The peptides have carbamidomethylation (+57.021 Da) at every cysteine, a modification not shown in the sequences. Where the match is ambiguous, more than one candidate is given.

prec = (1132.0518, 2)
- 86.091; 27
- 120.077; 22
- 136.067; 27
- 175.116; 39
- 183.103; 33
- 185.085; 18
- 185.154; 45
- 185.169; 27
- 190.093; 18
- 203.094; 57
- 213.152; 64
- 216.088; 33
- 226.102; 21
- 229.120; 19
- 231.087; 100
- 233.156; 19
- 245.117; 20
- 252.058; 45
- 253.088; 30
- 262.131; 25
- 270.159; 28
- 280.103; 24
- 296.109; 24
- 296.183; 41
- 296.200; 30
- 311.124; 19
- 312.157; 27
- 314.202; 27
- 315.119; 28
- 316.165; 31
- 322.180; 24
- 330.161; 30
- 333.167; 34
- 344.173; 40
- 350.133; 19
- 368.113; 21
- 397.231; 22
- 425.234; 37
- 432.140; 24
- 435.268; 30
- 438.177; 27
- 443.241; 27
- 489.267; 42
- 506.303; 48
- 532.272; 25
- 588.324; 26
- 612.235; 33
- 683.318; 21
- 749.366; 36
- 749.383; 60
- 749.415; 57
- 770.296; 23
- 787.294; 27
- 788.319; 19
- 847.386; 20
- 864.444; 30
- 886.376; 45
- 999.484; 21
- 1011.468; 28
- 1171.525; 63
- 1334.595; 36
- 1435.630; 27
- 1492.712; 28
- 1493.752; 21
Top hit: LVTEINTGTYCFDNEALFR
Match probability: 90%
Also possible: -
PTMs: only the fixed ones
Monoisotopic mass: 2262.0627 Da
Protein match: Bifunctional protein GlmU (glmU, P14192)
Organism: Bacillus subtilis
Peak labels: 175.12 y1, 322.18 y2, 435.27 y3, 506.30 y4, 749.38 y6, 1011.47 y8, 1171.53 y9, 1334.60 y10, 1435.63 y11, 314.20 b3, 443.24 b4, 847.39 y7-NH3, 296.20 b3-H2O, 425.23 b4-H2O, 330.16 internal VTE, 120.08 imm(F)

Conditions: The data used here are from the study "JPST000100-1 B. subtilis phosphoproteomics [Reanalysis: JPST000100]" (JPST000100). This sample is of Bacillus subtilis origin. The sample: extract: phosphopeptide enrichment. The peptides come from proteins digested with trypsin. Data acquired on TripleTOF 5600.